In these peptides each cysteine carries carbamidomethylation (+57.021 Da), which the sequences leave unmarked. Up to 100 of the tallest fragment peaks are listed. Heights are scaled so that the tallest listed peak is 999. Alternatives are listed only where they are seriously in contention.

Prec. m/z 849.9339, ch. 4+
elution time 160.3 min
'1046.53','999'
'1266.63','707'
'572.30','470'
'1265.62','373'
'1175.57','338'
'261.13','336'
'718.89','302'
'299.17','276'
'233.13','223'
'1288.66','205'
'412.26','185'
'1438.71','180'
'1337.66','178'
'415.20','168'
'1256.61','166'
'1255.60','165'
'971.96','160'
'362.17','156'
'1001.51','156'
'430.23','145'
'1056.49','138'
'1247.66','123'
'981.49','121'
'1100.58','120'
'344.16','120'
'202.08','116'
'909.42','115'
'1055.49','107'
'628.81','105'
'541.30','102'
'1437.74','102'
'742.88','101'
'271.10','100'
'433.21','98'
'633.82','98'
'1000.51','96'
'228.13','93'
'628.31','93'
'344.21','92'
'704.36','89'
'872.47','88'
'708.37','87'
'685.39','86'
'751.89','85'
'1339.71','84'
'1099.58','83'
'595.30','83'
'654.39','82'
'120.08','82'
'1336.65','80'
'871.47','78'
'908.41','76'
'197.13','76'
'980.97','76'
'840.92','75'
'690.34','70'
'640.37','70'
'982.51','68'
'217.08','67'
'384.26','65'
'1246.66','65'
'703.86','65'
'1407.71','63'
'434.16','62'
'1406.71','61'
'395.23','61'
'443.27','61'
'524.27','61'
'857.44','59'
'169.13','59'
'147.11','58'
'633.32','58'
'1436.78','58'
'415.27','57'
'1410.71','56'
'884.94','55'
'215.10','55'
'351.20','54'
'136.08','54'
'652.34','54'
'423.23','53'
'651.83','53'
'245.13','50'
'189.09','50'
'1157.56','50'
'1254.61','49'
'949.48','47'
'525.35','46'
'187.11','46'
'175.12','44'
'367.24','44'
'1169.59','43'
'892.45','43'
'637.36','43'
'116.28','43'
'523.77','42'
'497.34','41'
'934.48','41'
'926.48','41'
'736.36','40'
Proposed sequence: RLETEASAGHHLISPNCSPPLDLNFPLPGEK
Confidence: probable, 90%
Modified residues: only the fixed ones | Chemical formula: C149H234N42O47S | Calculated monoisotopic mass: 3395.6932 Da | Precursor error: +3.9 ppm | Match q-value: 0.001 | Organism: Gallus gallus
Fragment assignments:
120.08: imm F
147.11: y1
430.23: y4
595.30: b11^2
640.37: y6
651.83: b12^2
708.37: b13^2
718.89: y13^2
742.88: b14-H2O^2
751.89: b14^2
857.44: b16^2
971.96: b18-H2O^2
980.97: b18^2
1339.71: y12
1436.78: y13
Likely co-fragmented peptide: LNALLEPGGVLTMSER/2 at m/z 850.46, with y1 175.12, b2 228.13, b3 299.17, b4 412.26, b6 654.39, y6 736.36, y9 949.48, y10 1046.53, y11 1175.57, y12 1288.66

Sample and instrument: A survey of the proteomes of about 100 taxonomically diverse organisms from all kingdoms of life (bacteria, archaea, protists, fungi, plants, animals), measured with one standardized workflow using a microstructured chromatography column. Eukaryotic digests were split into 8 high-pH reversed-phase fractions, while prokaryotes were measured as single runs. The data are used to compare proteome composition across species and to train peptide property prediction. Recorded for this sample: organism: Gallus gallus; fraction: high-pH fraction 7. Cleaved with trypsin. Note that the data were acquired on Q Exactive with HCD fragmentation.